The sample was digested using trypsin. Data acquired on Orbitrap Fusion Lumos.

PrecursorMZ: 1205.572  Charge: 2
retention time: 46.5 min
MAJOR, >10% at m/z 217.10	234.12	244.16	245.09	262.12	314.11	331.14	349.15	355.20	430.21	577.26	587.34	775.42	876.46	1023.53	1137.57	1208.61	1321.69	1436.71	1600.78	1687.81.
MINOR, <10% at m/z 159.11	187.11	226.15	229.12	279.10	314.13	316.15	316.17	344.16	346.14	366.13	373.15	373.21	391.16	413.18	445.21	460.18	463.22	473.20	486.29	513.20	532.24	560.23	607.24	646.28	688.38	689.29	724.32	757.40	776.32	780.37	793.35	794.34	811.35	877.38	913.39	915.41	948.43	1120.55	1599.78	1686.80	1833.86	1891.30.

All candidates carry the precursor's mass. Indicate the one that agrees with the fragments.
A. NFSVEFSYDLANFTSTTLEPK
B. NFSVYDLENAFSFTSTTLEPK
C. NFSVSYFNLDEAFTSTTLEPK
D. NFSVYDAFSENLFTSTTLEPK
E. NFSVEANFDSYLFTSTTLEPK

A
Count the b and y ions that match: 20 for A, 10 for B, 10 for C, 10 for D and 12 for E.

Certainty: 0.99
Fragment assignments:
- 331.14: b3-H2O
- 244.16: y2
- 262.12: b2
- 234.12: a2
- 1208.61: y11
- 1137.57: y10
- 355.20: y3-H2O
- 349.15: b3
- 1436.71: y13
- 430.21: b4-H2O
- 587.34: y5
- 1023.53: y9
- 775.42: y7
- 876.46: y8
- 577.26: b5
- 1321.69: y12
- 1687.81: y15 13C
- 245.09: b2-NH3
- 1600.78: y14 13C
- 187.11: internal-SV
- 226.15: y2-H2O
- 316.15: internal-SVE
- 1686.80: y15
- 486.29: y4
- 159.11: internal-SV-CO
- 366.13: internal-SYD
- 1599.78: y14
- 463.22: internal-FSVE
- 560.23: b5-NH3
- 373.21: y3
- 229.12: internal-VE
- 513.20: internal-FSYD
- 724.32: b6
- 688.38: y6
- 1833.86: y16
- 811.35: b7
- 793.35: b7-H2O
- 757.40: y7-H2O
- 1120.55: y10-NH3
- 279.10: internal-YD
- 794.34: b7-NH3